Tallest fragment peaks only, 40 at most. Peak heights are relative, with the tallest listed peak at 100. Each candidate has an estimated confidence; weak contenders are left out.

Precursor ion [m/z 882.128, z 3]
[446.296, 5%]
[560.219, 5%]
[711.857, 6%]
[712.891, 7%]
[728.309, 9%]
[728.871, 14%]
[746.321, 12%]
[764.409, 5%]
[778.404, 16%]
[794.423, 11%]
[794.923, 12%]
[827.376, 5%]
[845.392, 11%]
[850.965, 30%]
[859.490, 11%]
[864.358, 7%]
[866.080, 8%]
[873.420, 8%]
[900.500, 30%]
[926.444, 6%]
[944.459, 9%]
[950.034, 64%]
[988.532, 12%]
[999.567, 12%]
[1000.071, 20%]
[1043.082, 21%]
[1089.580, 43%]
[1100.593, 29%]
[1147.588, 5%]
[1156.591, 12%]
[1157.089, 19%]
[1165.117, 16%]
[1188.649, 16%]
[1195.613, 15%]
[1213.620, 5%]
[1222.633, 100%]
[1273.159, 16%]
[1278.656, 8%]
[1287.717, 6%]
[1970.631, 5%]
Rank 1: VTDEDSVVVIYHVVTENDLAISVK, 99%
PTMs: none; Calculated monoisotopic mass: 2643.3643 Da; Explained intensity: 90%; Neutral mass: 2643.362 Da; Order taken from the database: N17-A20, S22-K24
What each peak is: 446.296: y4 | 859.490: y8 | 988.532: y9 | 1089.580: y10 | 1188.649: y11 | 1287.717: y12 | 712.891: y13 2+ | 794.423: y14 2+ | 850.965: y15 2+ | 900.500: y16 2+ | 950.034: y17 2+ | 999.567: y18 2+ | 1043.082: y19 2+ | 1100.593: y20 2+ | 1165.117: y21 2+ | 1222.633: y22 2+ | 1273.159: y23 2+ | 560.219: b5 | 746.321: b7 | 845.392: b8 | 944.459: b9 | 728.871: b13 2+ | 778.404: b14 2+ | 1156.591: b21 2+ | 1213.620: y22-H2O 2+ | 728.309: b7-H2O | 827.376: b8-H2O | 926.444: b9-H2O | 1147.588: b21-H2O 2+ | 794.923: y14 2+ isotope | 1000.071: y18 2+ isotope | 1157.089: b21 2+ isotope

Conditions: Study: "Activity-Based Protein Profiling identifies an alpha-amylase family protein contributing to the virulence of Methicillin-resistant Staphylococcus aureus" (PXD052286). The sample was prepared from Staphylococcus aureus. The sample: strain: USA300 JE2; material: cells; medium: tryptic soy agar with 100 mM MgCl2; time: 24 h growth; extract: streptavidin enrichment of probe-labelled proteins. The peptides result from digestion with trypsin. Acquisition: CID on LTQ Orbitrap.